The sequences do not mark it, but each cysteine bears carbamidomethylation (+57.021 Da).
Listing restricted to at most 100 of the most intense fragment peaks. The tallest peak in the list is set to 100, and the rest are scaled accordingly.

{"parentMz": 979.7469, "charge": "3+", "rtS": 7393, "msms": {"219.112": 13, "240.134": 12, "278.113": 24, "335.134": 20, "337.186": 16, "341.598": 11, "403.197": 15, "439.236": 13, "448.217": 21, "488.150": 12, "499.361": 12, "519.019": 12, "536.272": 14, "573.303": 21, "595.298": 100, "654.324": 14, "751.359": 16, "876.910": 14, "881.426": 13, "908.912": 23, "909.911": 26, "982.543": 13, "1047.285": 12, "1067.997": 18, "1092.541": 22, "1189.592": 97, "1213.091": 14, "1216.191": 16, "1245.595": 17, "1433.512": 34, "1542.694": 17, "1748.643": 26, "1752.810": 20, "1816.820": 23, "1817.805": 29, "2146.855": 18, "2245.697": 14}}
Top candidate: KPDDWDEDMDGEWEPPMITNPEYK
Match confidence: 0.60
Precursor neutral mass: 2936.219 Da
Ion assignments: 439.236 is internal-PPMI | 536.272 is y_4 | 595.298 is y_10²⁺ | 654.324 is internal-PPMITN | 751.359 is y_6 | 1092.541 is y_9 | 1189.592 is y_10 | 1433.512 is b_12 | 1748.643 is b_14

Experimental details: This one is from Sparus aurata. Recorded for this sample: material: liver; trial: overcrowding; time: 54 days. The proteins underwent trypsin digestion. Instrument = Q Exactive.